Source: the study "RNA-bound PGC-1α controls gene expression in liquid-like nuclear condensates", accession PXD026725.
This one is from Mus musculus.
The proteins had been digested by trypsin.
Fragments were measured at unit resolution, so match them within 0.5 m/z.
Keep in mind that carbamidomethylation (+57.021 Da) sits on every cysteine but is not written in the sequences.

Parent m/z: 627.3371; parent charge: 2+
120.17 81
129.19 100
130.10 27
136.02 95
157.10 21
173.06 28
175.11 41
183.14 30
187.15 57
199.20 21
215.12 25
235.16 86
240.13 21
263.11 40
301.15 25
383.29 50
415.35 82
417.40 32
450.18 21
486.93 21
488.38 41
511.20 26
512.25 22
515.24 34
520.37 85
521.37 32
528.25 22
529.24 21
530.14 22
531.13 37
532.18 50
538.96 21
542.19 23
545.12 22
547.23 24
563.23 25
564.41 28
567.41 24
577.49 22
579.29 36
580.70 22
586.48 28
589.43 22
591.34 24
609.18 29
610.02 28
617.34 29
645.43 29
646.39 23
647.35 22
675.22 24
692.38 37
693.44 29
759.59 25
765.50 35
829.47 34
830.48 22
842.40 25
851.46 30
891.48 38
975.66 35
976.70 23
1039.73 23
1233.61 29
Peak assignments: 175.11 (y1 +R), 450.18 (y3 +M[Oxidation]Q), 579.29 (y4 +E), 692.38 (y5 +L), 829.47 (y6 +H), 415.35 (y6^2), 1039.73 (y8 +PL), 520.37 (y8^2), 215.12 (b2 +LT), 157.10 (y1-H2O), 187.15 (a2), 675.22 (b6 or y5-NH3), 830.48 (y6 iso1)
ID: LTPLHLEM[Oxidation]QR
Estimated probability: 99%
Modified residues: oxidation on M8; Calculated monoisotopic mass: 1252.6598 Da; Mass error: -0.1 ppm; Intensity explained: 23%; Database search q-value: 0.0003; Protein: Cell cycle and apoptosis regulator protein 2 (Ccar2, Q8VDP4); Location: 895-904; Protein's organism: Mus musculus; Precursor neutral mass: 1252.660 Da; Stretches of unproven order: L1-T2, P3-L4, M8-Q9